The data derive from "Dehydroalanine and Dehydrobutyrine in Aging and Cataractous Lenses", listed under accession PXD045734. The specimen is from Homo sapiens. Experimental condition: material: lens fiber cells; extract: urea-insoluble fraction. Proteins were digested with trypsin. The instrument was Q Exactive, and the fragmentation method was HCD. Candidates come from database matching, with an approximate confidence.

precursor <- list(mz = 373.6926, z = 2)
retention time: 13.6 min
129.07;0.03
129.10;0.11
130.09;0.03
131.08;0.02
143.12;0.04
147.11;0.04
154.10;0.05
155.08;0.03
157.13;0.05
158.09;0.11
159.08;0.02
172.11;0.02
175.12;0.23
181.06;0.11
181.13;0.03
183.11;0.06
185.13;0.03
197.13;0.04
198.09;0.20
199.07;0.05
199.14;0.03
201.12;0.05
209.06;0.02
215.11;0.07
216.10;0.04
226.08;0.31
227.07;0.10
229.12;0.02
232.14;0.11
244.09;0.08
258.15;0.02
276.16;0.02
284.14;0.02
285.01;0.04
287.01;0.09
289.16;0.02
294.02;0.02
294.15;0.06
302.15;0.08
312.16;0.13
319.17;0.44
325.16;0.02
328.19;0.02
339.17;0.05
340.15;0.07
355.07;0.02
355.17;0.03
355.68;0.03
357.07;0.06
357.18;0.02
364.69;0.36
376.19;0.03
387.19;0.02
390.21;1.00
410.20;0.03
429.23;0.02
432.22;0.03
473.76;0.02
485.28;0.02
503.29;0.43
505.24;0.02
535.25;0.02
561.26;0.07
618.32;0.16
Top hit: QDIASGR (very strong)
Mods: none; Formula: C29H51N11O12; Theoretical neutral mass: 745.3719 Da; Mass error: -1.6 ppm; Share of listed intensity explained: 70%; Backbone bonds with an ion: 6 of 6; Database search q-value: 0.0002; Species: Homo sapiens
Fragment assignments:
- AS-CO internal, 131.08
- IA-CO internal, 157.13
- y1-NH3, 158.09
- AS internal, 159.08
- y1, 175.12
- IA internal, 185.13
- DI-CO internal, 201.12
- y2-NH3, 215.11
- a2, 216.10
- b2-H2O, 226.08
- b2-NH3, 227.07
- DI internal, 229.12
- y2, 232.14
- b2, 244.09
- y3-NH3, 302.15
- y3, 319.17
- b3-H2O, 339.17
- b3-NH3, 340.15
- b3, 357.18
- precursor-H2O²⁺, 364.69
- DIAS internal, 387.19
- y4, 390.21
- b4-H2O, 410.20
- y5-H2O, 485.28
- y5, 503.29
- y6, 618.32